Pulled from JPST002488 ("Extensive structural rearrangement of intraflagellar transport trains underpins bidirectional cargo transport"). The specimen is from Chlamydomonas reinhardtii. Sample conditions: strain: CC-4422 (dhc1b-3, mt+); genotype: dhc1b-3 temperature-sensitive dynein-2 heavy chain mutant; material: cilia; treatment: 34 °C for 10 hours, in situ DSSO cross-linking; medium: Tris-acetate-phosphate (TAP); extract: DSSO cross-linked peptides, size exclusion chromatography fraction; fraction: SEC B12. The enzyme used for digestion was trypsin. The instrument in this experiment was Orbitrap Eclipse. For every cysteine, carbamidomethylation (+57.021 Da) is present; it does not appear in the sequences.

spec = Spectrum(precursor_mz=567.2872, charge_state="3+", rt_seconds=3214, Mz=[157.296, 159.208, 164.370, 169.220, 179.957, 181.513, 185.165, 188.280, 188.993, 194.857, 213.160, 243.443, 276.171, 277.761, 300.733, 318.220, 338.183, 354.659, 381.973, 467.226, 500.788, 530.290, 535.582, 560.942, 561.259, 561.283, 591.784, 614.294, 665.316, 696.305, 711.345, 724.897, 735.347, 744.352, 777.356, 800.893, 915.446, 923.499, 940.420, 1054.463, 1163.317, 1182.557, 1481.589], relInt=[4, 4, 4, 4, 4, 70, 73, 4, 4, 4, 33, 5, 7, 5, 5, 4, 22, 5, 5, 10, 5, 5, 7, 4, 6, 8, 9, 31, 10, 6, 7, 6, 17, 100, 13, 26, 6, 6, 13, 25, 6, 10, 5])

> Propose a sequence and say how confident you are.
{"VLGTFKNYYFEYR": "99%"}

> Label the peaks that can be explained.
185.17: a2
213.16: b2
276.17: internal FK
338.18: y2
467.23: y3
561.28: precursor-H2O(3+)
591.78: y8(2+)
614.29: y4
665.32: y9(2+)
735.35: y11-H2O(2+)
744.35: y11(2+)
777.36: y5
800.89: y12(2+)
923.50: b8
940.42: y6
1054.46: y7
1182.56: y8

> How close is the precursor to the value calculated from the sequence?
Since the calculated m/z is 567.2875, the error works out to -0.5 ppm.

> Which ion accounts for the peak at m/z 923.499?
The ion b8 gives the peak at m/z 923.499; it corresponds to the first 8 residues (VLGTFKNY), charge 1+.

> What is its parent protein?
Uncharacterized protein (CHLRE_09g403800v5, A8J1M5), residues 386 to 398.